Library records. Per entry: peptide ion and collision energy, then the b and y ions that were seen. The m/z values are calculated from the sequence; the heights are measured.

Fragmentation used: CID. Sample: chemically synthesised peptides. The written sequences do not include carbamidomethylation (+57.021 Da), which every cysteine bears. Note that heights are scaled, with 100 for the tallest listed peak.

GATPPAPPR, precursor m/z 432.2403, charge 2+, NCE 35
[129.066,0.7%] [b2]
[175.119,0.6%] [y1]
[230.114,3.0%] [b3]
[269.161,0.4%] [y5++]
[272.172,0.1%] [y2]
[317.687,100.0%] [y6++]
[327.166,0.4%] [b4]
[368.211,13.7%] [y7++]
[369.224,4.3%] [y3]
[440.262,0.1%] [y4]
[495.256,3.7%] [b6]
[537.314,3.6%] [y5]
[592.309,0.2%] [b7]
[634.367,6.9%] [y6]
[689.362,0.1%] [b8]
[735.415,0.4%] [y7]

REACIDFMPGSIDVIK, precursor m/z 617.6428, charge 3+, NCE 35
[179.098,0.1%] [b3++]
[237.650,0.3%] [y4++]
[259.113,0.2%] [b4++]
[260.197,1.6%] [y2]
[286.151,0.3%] [b2]
[294.192,0.2%] [y5++]
[315.655,0.5%] [b5++]
[337.708,0.4%] [y6++]
[357.188,1.4%] [b3]
[359.265,1.3%] [y3]
[366.219,0.1%] [y7++]
[373.169,3.1%] [b6++]
[414.745,72.0%] [y8++]
[446.703,18.6%] [b7++]
[474.292,8.7%] [y4]
[480.265,9.1%] [y9++]
[512.223,57.6%] [b8++]
[517.219,2.8%] [b4]
[553.799,3.7%] [y10++]
[560.749,5.1%] [b9++]
[587.376,3.6%] [y5]
[589.260,7.8%] [b10++]
[630.303,0.9%] [b5]
[632.776,1.5%] [b11++]
[674.408,3.0%] [y6]
[689.318,1.3%] [b12++]
[731.430,6.5%] [y7]
[745.330,8.0%] [b6]
[746.832,4.2%] [b13++]
[747.870,0.7%] [y13++]
[783.389,1.1%] [y14++]
[796.366,5.0%] [b14++]
[828.483,100.0%] [y8]
[847.910,0.4%] [y15++]
[852.908,4.7%] [b15++]
[892.398,24.7%] [b7]
[959.523,3.5%] [y9]
[1023.439,30.4%] [b8]
[1106.591,1.5%] [y10]
[1120.491,0.4%] [b9]
[1177.513,0.1%] [b10]
[1221.618,0.2%] [y11]
[1264.545,0.1%] [b11]

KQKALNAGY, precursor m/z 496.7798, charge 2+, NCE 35
[182.081,35.2%] [y1]
[239.103,24.8%] [y2]
[257.161,7.8%] [b2]
[285.192,1.6%] [b5++]
[310.140,23.6%] [y3]
[342.214,11.6%] [b6++]
[368.703,23.2%] [y7++]
[377.732,15.4%] [b7++]
[385.256,7.3%] [b3]
[406.243,100.0%] [b8++]
[424.183,15.5%] [y4]
[432.732,7.5%] [y8++]
[456.293,16.6%] [b4]
[537.267,6.1%] [y5]
[569.377,20.6%] [b5]
[608.304,6.0%] [y6]
[683.420,13.6%] [b6]
[736.399,13.9%] [y7]
[754.457,8.9%] [b7]
[811.478,17.1%] [b8]
[864.457,18.3%] [y8]

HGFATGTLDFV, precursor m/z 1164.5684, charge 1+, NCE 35
[342.156,0.9%] [b3]
[380.182,0.4%] [y3]
[413.193,6.4%] [b4]
[514.241,5.4%] [b5]
[571.262,3.5%] [b6]
[594.313,2.2%] [y5]
[651.335,1.0%] [y6]
[672.310,6.8%] [b7]
[752.383,7.5%] [y7]
[785.394,28.7%] [b8]
[823.420,7.8%] [y8]
[900.421,100.0%] [b9]
[970.488,8.3%] [y9]
[1027.510,9.6%] [y10]
[1047.489,93.3%] [b10]

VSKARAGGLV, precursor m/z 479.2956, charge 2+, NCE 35
[187.108,5.0%] [b2]
[231.170,1.9%] [y2]
[288.192,0.2%] [y3]
[307.193,0.2%] [b6++]
[315.203,2.2%] [b3]
[322.198,0.1%] [y7++]
[335.703,0.8%] [b7++]
[345.213,0.3%] [y4]
[364.214,2.4%] [b8++]
[386.240,75.5%] [b4]
[386.245,75.5%] [y8++]
[416.250,1.6%] [y5]
[420.756,54.7%] [b9++]
[429.761,100.0%] [y9++]
[542.341,6.5%] [b5]
[572.352,13.9%] [y6]
[613.378,3.7%] [b6]
[643.389,57.2%] [y7]
[670.399,3.2%] [b7]
[727.421,4.5%] [b8]
[771.484,19.9%] [y8]
[840.505,13.1%] [b9]
[858.516,7.7%] [y9]

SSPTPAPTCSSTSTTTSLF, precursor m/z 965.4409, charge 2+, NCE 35
[279.170,1.9%] [y2]
[366.202,3.4%] [y3]
[373.172,17.7%] [b4]
[467.250,5.5%] [y4]
[470.225,1.8%] [b5]
[541.262,66.7%] [b6]
[568.298,6.8%] [y5]
[638.314,4.5%] [b7]
[669.345,7.5%] [y6]
[739.362,18.5%] [b8]
[756.377,16.5%] [y7]
[857.425,8.6%] [y8]
[899.393,32.1%] [b9]
[944.457,7.9%] [y9]
[986.425,31.3%] [b10]
[1031.489,9.8%] [y10]
[1073.457,14.5%] [b11]
[1174.505,15.7%] [b12]
[1191.520,11.3%] [y11]
[1261.536,16.7%] [b13]
[1292.568,3.8%] [y12]
[1362.584,20.1%] [b14]
[1389.620,100.0%] [y13]
[1460.657,2.1%] [y14]
[1463.632,13.8%] [b15]
[1557.710,46.6%] [y15]
[1564.680,15.8%] [b16]
[1651.712,8.0%] [b17]
[1658.758,1.3%] [y16]
[1755.811,0.6%] [y17]
[1764.796,0.4%] [b18]

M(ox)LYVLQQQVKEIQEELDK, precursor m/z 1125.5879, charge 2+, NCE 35
[375.224,14.2%] [y3]
[424.190,37.8%] [b3]
[504.266,31.9%] [y4]
[523.258,18.9%] [b4]
[624.344,2.9%] [b10++]
[633.309,27.7%] [y5]
[636.343,18.9%] [b5]
[688.866,5.0%] [b11++]
[745.408,23.5%] [b12++]
[761.368,43.1%] [y6]
[764.401,14.4%] [b6]
[807.920,14.2%] [y13++]
[809.437,9.3%] [b13++]
[864.462,42.8%] [y14++]
[873.958,13.7%] [b14++]
[874.452,52.3%] [y7]
[892.460,21.8%] [b7]
[913.997,43.3%] [y15++]
[938.480,26.7%] [b15++]
[995.022,11.9%] [b16++]
[995.528,100.0%] [y16++]
[1003.494,78.9%] [y8]
[1020.518,32.1%] [b8]
[1052.535,28.6%] [b17++]
[1119.587,0.5%] [b9]
[1131.589,19.7%] [y9]
[1230.658,42.5%] [y10]
[1247.682,6.9%] [b10]
[1358.716,44.2%] [y11]
[1376.724,20.2%] [b11]
[1486.775,31.4%] [y12]
[1489.808,48.3%] [b12]
[1614.833,33.0%] [y13]
[1617.867,16.5%] [b13]
[1727.917,30.2%] [y14]
[1746.909,7.7%] [b14]
[1826.986,12.2%] [y15]
[1875.952,9.3%] [b15]
[1989.036,4.0%] [b16]
[1990.049,8.2%] [y16]

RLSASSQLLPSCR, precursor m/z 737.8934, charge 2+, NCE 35
[270.192,1.8%] [b2]
[335.150,3.0%] [y2]
[357.224,3.9%] [b3]
[373.205,1.0%] [y6++]
[422.182,4.5%] [y3]
[422.238,4.5%] [b8++]
[428.262,4.2%] [b4]
[437.234,1.9%] [y7++]
[515.294,5.8%] [b5]
[519.234,46.0%] [y4]
[524.266,0.6%] [y9++]
[527.306,2.3%] [b10++]
[602.326,4.1%] [b6]
[603.301,3.5%] [y11++]
[632.318,10.3%] [y5]
[730.384,21.5%] [b7]
[745.403,5.2%] [y6]
[843.468,21.0%] [b8]
[873.461,6.0%] [y7]
[956.552,100.0%] [b9]
[960.493,8.4%] [y8]
[1047.525,7.2%] [y9]
[1053.605,2.1%] [b10]
[1118.562,5.1%] [y10]
[1140.637,5.2%] [b11]
[1205.594,20.3%] [y11]
[1300.668,12.0%] [b12]
[1318.678,23.0%] [y12]

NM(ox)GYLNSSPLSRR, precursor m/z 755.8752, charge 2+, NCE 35
[262.086,3.1%] [b2]
[319.107,0.6%] [b3]
[331.220,0.8%] [y2]
[358.214,0.9%] [y6++]
[401.730,5.5%] [y7++]
[418.252,1.3%] [y3]
[458.752,5.5%] [y8++]
[482.170,4.1%] [b4]
[515.294,5.9%] [y9++]
[531.336,0.8%] [y4]
[595.254,6.0%] [b5]
[596.825,3.0%] [y10++]
[625.336,21.6%] [y11++]
[628.389,11.8%] [y5]
[709.297,15.7%] [b6]
[715.421,100.0%] [y6]
[796.329,1.3%] [b7]
[802.453,19.6%] [y7]
[883.361,1.4%] [b8]
[916.496,2.1%] [y8]
[980.414,0.4%] [b9]
[1029.580,1.9%] [y9]
[1093.498,1.1%] [b10]
[1180.530,0.8%] [b11]
[1249.665,1.2%] [y11]
[1336.631,7.2%] [b12]

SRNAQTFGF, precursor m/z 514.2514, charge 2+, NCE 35
[166.086,21.5%] [y1]
[215.114,0.6%] [b4++]
[223.108,57.8%] [y2]
[244.140,4.1%] [b2]
[279.143,0.2%] [b5++]
[329.667,3.5%] [b6++]
[358.183,3.3%] [b3]
[370.176,28.8%] [y3]
[403.201,10.7%] [b7++]
[429.220,9.6%] [b4]
[431.712,25.7%] [b8++]
[470.735,2.7%] [y8++]
[471.224,38.7%] [y4]
[557.279,57.3%] [b5]
[599.282,7.1%] [y5]
[658.327,42.2%] [b6]
[670.320,1.3%] [y6]
[784.362,5.7%] [y7]
[805.395,100.0%] [b7]
[862.417,39.6%] [b8]
[940.464,0.1%] [y8]

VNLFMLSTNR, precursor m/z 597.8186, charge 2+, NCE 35
[175.119,1.9%] [y1]
[214.119,22.7%] [b2]
[289.162,14.6%] [y2]
[327.203,28.5%] [b3]
[361.187,3.4%] [y6++]
[390.210,30.9%] [y3]
[434.721,2.8%] [y7++]
[474.271,32.5%] [b4]
[477.242,100.0%] [y4]
[491.263,10.5%] [y8++]
[548.284,4.7%] [y9++]
[590.326,70.3%] [y5]
[605.312,9.2%] [b5]
[718.396,58.7%] [b6]
[721.366,81.4%] [y6]
[805.428,10.8%] [b7]
[868.435,81.7%] [y7]
[906.475,4.8%] [b8]
[981.519,50.1%] [y8]
[1020.518,2.8%] [b9]
[1095.562,1.7%] [y9]